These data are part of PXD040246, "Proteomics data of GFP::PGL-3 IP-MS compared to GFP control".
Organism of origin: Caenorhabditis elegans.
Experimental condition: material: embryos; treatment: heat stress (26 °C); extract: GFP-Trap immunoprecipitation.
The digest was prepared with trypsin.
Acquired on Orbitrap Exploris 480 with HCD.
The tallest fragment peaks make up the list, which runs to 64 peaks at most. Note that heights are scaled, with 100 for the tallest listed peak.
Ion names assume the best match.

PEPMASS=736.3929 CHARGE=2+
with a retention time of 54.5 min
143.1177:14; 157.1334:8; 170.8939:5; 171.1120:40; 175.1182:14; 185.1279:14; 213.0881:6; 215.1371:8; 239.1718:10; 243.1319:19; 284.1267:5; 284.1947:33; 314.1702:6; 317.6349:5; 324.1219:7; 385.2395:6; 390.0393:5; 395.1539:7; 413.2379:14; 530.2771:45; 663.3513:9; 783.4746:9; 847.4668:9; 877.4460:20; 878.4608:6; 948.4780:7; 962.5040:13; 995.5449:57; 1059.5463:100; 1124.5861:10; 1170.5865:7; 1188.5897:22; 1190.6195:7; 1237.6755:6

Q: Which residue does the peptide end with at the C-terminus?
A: The residue is arginine (R).

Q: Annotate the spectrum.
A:
* 175.1182 = y1
* 663.3513 = y5
* 847.4668 = y7
* 1059.5463 = y9
* 530.2771 = y9++
* 1188.5897 = y10
* 171.1120 = b2
* 284.1947 = b3
* 413.2379 = b4
* 783.4746 = y7-CH4SO
* 995.5449 = y9-CH4SO
* 1124.5861 = y10-CH4SO
* 1170.5865 = y10-H2O
* 1237.6755 = y11-CH4SO
* 143.1177 = a2
* 157.1334 = int. AI-CO
* 185.1279 = int. AI
* 213.0881 = int. PD
* 215.1371 = int. IE-CO
* 243.1319 = int. IE
* 314.1702 = int. AIE

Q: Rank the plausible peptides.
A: VAIEPDALEM[Oxidation]VLR (confidence 99%)

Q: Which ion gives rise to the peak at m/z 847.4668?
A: m/z 847.4668 is assigned as y7, that is, the last 7 residues (ALEMVLR), charge 1+.

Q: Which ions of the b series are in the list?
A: b2, b3 and b4.

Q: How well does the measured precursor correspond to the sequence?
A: Theoretical m/z = 736.3949, thus error = -2.7 ppm.